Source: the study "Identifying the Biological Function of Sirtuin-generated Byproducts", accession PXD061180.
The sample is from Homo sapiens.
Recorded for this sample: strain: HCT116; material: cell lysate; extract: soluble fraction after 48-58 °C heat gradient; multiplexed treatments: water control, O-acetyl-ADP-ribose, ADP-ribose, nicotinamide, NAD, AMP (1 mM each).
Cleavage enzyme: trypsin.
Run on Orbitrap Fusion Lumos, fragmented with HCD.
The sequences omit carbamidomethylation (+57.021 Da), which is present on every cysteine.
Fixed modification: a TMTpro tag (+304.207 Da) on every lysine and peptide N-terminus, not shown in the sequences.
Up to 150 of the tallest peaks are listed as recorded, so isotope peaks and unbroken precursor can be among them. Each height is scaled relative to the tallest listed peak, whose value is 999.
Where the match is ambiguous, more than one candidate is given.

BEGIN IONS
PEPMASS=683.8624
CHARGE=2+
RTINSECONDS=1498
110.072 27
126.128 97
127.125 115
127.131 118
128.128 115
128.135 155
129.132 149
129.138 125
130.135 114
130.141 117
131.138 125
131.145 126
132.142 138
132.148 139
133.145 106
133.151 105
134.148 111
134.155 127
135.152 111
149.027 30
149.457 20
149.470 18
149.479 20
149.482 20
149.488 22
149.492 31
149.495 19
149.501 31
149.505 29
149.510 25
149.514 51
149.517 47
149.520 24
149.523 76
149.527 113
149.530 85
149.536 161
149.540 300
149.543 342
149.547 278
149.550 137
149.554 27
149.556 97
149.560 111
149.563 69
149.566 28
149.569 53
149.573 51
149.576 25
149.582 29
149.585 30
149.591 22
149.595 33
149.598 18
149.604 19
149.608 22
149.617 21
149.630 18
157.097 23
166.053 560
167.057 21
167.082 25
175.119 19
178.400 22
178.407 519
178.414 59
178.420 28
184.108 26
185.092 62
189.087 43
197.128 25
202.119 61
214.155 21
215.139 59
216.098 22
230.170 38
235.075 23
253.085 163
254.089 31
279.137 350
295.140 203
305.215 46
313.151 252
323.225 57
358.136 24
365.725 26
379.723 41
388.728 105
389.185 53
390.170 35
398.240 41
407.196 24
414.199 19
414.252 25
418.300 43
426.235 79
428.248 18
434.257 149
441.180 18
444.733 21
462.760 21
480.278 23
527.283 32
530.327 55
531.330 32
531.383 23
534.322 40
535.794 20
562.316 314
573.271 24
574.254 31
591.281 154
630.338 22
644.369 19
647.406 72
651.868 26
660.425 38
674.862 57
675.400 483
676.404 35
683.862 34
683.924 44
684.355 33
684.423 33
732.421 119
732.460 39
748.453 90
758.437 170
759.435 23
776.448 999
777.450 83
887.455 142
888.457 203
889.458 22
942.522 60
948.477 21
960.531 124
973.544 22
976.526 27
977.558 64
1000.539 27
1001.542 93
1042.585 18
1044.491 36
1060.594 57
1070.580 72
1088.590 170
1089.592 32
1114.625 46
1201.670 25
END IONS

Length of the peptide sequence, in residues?
9 residues in total.

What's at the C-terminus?
That is methionine (M).

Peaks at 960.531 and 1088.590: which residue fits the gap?
gap=128.059; residue=glutamine (Q); residue mass=128.059

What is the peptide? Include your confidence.
- EQLTPSQIM(ox) (confidence 0.99)

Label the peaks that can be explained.
b4 776.448; y1 166.053; b3 675.400; y2 279.137; b2 562.316; int(PSQ) 313.151; int(PSQ-H2O) 295.140; b4-H2O 758.437; b7 1088.590; reporter 128.135; y5 591.281; reporter 129.132; b1 434.257; reporter 132.148; reporter 132.142; reporter 134.155; reporter 131.145; reporter 129.138; reporter 131.138; b6 960.531; reporter 127.131; reporter 130.141; reporter 128.128; reporter 127.125; reporter 130.135; reporter 134.148; reporter 135.152; reporter 133.145; reporter 133.151; reporter 126.128; a4 748.453; b4+i 777.450; int(PSQI) 426.235; a3 647.406; b7-H2O 1070.580; int(PS) 185.092; b6-H2O 942.522; y2-CH4SO 215.139; prec-H2O^2 674.862; a7 1060.594; y3-H2O 389.185; tag ion 305.215; a2 534.322; b3+i 676.404; y3-NH3 390.170; prec^2 683.862; y5-CH4SO 527.283; b7+i 1089.592; y5-NH3 574.254; prec-CH4SO^2 651.868; int(PS-H2O) 167.082; b8 1201.670; y3 407.196; y5-H2O 573.271; b4-H2O+i 759.435; int(PS-CO) 157.097; int(SQ) 216.098; y1+i 167.057; int(TPSQ) 414.199

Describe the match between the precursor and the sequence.
The mass error is -2.3 ppm, as the calculated m/z is 683.8640.

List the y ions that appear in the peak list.
y1, y2, y3 and y5.